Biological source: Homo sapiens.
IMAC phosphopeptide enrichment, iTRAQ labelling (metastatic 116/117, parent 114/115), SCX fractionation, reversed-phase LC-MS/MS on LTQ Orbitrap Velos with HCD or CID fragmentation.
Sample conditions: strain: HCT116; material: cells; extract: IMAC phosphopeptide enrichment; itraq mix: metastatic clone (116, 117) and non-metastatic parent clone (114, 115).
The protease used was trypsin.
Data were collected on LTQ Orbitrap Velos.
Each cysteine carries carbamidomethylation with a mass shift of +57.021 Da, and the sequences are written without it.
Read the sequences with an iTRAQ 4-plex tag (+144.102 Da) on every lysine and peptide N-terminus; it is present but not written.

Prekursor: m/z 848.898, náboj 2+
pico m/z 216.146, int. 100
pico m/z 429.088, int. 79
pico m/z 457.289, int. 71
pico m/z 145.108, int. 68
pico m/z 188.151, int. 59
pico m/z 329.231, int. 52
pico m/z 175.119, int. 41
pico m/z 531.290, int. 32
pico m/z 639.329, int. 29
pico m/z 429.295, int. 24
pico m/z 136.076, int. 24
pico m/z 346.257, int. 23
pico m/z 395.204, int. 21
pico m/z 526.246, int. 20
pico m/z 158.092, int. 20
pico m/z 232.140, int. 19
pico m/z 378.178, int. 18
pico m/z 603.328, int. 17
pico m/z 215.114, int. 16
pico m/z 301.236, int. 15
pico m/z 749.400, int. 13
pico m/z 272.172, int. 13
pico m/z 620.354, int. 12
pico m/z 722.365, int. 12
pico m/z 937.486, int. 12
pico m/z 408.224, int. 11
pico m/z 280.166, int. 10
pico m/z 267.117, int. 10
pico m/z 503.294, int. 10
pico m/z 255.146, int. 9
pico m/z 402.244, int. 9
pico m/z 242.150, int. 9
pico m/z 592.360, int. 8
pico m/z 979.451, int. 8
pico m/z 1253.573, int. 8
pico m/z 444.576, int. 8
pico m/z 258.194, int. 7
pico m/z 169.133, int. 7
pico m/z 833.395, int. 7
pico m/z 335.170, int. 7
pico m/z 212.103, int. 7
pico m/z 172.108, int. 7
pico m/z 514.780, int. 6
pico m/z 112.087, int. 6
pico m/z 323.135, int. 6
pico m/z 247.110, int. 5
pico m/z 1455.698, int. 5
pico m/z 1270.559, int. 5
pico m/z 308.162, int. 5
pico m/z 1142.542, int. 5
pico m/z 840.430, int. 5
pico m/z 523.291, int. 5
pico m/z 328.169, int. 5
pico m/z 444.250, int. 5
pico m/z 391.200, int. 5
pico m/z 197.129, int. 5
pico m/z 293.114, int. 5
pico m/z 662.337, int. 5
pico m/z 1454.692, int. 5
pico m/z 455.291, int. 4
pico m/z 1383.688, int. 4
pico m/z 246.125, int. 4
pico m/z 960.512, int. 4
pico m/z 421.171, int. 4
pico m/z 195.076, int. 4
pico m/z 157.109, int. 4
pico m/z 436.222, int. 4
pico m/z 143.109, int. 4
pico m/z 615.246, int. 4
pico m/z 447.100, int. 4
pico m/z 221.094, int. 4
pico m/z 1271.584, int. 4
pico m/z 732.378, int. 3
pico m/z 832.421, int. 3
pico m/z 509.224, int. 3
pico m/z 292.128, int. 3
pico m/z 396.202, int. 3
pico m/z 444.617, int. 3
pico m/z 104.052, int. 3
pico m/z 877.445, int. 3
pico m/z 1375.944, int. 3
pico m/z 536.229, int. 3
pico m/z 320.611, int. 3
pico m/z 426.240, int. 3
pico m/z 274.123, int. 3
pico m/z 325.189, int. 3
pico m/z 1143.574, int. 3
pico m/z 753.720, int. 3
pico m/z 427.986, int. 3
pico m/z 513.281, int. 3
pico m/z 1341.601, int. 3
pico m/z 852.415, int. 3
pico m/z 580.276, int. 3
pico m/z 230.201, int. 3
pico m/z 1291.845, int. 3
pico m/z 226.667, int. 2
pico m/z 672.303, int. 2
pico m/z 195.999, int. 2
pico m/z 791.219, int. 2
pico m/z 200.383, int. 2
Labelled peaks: y1 (175.119) | y2 (232.140) | y3 (395.204) | y4 (526.246) | y5 (639.329) | b1 (216.146) | b2 (329.231) | b3 (457.289) | b4 (620.354) | b5 (749.400) | y1-H2O (157.109) | y1-NH3 (158.092) | y2-NH3 (215.114) | y3-NH3 (378.178) | y6-H3PO4 (722.365) | b4-NH3 (603.328) | a1 (188.151) | a2 (301.236) | a3 (429.295) | a4 (592.360) | int(YG) (221.094) | int(LQ) (242.150) | int(QY) (292.128) | int(YE) (293.114) | int(QYE) (421.171) | imm. M (104.052) | imm. R-NH3 (112.087) | imm. Y (136.076) | tag ion (145.108) | y3 iso1 (396.202)
Peptide call: ALQYEQT[+79.9663]LMYGR
How sure: 0.99
Close rivals: none
Chemical formula: C69[13C]3H114N18[15N]O24PS
Calculated mass: 1695.7813 Da
Bonds covered: 10 of 11
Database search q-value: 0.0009
Protein match: Chloride channel protein 2 (CLCN2, P51788)
Residues: 14-25
Protein's organism: Homo sapiens
Precursor neutral mass: 1695.781 Da